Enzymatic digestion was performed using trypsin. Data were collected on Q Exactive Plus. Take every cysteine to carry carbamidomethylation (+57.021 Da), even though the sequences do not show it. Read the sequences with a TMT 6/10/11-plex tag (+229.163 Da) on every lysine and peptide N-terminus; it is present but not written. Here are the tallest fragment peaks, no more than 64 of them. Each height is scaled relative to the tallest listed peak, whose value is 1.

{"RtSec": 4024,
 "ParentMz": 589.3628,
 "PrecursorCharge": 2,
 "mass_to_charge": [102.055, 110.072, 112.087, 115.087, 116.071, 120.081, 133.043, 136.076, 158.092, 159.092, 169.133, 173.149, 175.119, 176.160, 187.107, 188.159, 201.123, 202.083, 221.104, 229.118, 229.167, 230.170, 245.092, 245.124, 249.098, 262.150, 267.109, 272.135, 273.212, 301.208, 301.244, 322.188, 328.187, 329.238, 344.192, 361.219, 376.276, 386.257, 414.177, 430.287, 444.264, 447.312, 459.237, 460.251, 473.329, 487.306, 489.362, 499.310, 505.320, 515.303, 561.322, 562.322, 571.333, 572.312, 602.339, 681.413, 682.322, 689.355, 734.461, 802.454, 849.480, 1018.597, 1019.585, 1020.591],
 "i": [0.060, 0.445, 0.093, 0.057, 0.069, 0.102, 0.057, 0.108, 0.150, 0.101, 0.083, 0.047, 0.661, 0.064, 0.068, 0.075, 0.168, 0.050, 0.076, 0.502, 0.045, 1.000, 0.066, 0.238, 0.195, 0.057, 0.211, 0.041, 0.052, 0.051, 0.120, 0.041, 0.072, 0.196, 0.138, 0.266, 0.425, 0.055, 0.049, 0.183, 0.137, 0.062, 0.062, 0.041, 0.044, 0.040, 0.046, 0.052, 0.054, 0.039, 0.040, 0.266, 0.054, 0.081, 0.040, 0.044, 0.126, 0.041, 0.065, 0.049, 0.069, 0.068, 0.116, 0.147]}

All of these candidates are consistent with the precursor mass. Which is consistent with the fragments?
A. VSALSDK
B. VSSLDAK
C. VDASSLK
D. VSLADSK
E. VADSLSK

Choice C, VDASSLK. Matched b and y ions: 5 for A, 5 for B, 10 for C, 4 for D and 6 for E.

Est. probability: 0.98
Assignments: {"376.276": "y1", "489.362": "y2", "734.461": "y5", "849.480": "y6", "329.238": "b1", "444.264": "b2", "515.303": "b3", "602.339": "b4", "689.355": "b5", "802.454": "b6", "301.244": "a1", "487.306": "a3", "230.170": "cleaved tag"}